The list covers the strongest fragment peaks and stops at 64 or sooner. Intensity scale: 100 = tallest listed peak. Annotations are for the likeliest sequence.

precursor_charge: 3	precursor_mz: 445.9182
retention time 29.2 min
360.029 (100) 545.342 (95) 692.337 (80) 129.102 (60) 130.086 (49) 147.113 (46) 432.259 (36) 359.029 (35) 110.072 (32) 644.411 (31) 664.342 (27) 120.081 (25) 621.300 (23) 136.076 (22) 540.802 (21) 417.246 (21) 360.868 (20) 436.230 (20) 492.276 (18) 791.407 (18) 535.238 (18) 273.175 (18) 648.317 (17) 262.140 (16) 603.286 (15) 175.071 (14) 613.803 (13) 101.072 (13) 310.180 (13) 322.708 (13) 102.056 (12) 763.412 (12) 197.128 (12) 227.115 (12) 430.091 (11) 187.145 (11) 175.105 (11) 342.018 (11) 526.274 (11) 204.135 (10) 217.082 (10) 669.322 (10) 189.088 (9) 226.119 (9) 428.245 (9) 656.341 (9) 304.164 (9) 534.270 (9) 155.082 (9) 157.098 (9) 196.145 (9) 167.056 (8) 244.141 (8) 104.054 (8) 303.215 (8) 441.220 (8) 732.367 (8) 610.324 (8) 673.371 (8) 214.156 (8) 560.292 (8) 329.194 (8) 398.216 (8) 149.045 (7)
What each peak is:
147.113: y1
303.215: y2
432.259: y3
545.342: y4
273.175: y4^2
644.411: y5
322.708: y5^2
534.270: b4
621.300: b5
692.337: b6
791.407: b7
129.102: y1-H2O
130.086: y1-NH3
603.286: b5-H2O
664.342: a6
763.412: a7
102.056: imm E
120.081: imm F
Candidates:
1. FRETSAVLERK (prob. 99%)
Mods: none | Elemental formula: C58H98N18O18 | Explained intensity: 46% | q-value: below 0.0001 | Measured neutral mass: 1334.733 Da

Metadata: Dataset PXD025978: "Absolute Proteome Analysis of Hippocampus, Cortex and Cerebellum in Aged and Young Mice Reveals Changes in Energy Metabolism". Organism: Mus musculus. Recorded for this sample: strain: C57BL/10J; extract: SDS lysate, MED FASP LysC and trypsin digest. The sample was digested using trypsin. Spectra were recorded on Q Exactive HF using HCD fragmentation.